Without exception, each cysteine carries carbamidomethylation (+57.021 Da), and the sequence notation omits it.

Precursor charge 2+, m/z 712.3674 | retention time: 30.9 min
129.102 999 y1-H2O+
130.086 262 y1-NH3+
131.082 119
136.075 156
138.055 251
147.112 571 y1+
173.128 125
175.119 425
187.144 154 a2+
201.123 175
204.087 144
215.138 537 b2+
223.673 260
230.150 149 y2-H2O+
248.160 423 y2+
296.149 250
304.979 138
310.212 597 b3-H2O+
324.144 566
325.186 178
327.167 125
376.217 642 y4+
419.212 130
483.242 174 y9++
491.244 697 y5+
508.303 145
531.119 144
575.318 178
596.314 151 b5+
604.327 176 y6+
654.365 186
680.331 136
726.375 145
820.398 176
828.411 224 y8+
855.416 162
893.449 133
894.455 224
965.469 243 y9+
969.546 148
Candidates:
* LTIMHSHIN(deam)GATK (99%)
Modified residues: deamidation on N9
Molecular formula: C61H102N18O19S
Error: -6.1 ppm
Matched intensity: 55%
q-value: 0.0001
Protein match: E3 ubiquitin/ISG15 ligase TRIM25 (Trim25, Q61510)
Residues: 205-217
Protein's organism: Mus musculus
Observed mass: 1422.720 Da
Order not fixed by the main ion series: L1-T2, I3-M4, S6-H7, G10-A11

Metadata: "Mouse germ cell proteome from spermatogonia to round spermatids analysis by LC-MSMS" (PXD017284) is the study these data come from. Sampled organism(s): Mus musculus. Digested with trypsin. The spectra come from Q Exactive HF, and fragmentation was by HCD.